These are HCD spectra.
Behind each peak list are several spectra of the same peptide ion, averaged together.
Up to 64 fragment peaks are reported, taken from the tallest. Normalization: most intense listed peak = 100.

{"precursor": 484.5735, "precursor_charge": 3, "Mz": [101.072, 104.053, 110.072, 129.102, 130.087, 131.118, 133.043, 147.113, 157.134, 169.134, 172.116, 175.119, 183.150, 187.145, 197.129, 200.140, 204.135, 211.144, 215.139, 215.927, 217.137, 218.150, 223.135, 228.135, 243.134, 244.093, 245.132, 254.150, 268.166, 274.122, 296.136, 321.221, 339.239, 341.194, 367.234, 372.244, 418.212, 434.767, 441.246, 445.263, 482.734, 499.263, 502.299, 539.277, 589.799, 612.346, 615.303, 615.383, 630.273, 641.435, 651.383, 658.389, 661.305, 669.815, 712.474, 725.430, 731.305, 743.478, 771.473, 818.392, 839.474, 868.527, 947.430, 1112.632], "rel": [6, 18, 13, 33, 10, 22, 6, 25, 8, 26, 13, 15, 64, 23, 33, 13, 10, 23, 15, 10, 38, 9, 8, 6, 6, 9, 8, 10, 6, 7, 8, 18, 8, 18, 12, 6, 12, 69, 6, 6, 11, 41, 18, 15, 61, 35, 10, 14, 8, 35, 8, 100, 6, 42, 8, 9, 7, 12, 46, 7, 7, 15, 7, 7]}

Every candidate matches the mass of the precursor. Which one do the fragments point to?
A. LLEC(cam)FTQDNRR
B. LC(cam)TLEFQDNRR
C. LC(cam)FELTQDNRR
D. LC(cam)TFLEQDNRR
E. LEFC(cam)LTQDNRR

B.

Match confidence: 99%
Peak assignments: y1 = 175.119; y3 = 445.263; y3^2+ = 223.135; y6^2+ = 418.212; y7^2+ = 482.734; y8^2+ = 539.277; y9^2+ = 589.799; y10^2+ = 669.815; b2 = 274.122; y6-NH3 = 818.392; y7-NH3 = 947.430; y10-NH3^2+ = 661.305; imm(Q) = 101.072; imm(C(cam)) = 133.043